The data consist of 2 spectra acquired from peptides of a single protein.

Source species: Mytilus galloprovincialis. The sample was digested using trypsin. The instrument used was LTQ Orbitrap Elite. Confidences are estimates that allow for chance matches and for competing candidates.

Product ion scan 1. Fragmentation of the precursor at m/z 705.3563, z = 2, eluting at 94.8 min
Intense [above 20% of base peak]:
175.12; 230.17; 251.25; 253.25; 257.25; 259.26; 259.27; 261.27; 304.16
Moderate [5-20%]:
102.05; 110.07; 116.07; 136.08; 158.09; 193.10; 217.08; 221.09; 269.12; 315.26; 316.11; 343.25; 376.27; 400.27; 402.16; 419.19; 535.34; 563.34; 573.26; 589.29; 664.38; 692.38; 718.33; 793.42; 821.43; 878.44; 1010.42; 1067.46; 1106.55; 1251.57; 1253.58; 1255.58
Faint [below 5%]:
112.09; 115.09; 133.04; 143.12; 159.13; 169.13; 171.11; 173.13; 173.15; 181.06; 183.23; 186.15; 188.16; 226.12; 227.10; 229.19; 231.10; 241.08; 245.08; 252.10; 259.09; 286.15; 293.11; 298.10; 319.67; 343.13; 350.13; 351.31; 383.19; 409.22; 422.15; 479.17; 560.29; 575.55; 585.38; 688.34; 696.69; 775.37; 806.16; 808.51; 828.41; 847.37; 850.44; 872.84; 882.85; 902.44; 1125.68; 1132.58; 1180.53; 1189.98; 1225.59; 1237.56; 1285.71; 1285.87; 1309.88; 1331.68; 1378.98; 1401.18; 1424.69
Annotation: {"175.12": "y1", "304.16": "y2", "419.19": "y3", "589.29": "y5", "718.33": "y6", "847.37": "y7", "1067.46": "y9", "343.25": "b1", "400.27": "b2", "563.34": "b3", "692.38": "b4", "821.43": "b5", "878.44": "b6", "1106.55": "b8", "158.09": "y1-NH3", "286.15": "y2-H2O", "402.16": "y3-NH3", "315.26": "a1", "535.34": "a3", "664.38": "a4", "793.42": "a5", "850.44": "a6", "298.10": "int. EEG-H2O", "316.11": "int. EEG", "350.13": "int. GYE", "422.15": "int. YEE", "102.05": "Imm-E", "112.09": "Imm-R-NH3", "136.08": "Imm-Y", "230.17": "cleaved tag"}
Shortlist:
1. (+229.16)-LGYEEGIDER: 0.99

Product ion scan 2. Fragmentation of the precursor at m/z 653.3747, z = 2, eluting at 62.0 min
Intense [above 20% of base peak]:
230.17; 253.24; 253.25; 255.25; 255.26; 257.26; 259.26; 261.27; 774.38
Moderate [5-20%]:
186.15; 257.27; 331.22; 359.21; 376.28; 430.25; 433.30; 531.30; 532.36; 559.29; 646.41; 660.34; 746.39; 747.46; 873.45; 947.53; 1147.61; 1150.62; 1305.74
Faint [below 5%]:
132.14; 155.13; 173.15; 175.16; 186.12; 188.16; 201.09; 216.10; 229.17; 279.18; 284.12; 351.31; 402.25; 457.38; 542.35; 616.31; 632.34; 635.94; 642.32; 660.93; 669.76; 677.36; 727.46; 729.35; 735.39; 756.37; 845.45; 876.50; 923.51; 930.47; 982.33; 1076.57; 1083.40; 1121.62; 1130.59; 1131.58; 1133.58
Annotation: {"376.28": "y1", "433.30": "y2", "532.36": "y3", "646.41": "y4", "747.46": "y5", "876.50": "y6", "947.53": "y7", "359.21": "b1", "430.25": "b2", "559.29": "b3", "660.34": "b4", "774.38": "b5", "873.45": "b6", "930.47": "b7", "642.32": "b4-H2O", "756.37": "b5-H2O", "331.22": "a1", "402.25": "a2", "531.30": "a3", "632.34": "a4", "746.39": "a5", "845.45": "a6", "1305.74": "prec", "230.17": "cleaved tag"}
Shortlist:
1. (+229.16)-EAETNVGK(+229.16): 0.99

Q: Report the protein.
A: Structural maintenance of chromosomes protein (MGAL_10B034073, A0A8B6DBH7).

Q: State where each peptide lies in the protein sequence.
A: LGYEEGIDER (468-477), EAETNVGK (793-800).

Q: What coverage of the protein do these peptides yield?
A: Covered residues: 18/1209 (1%).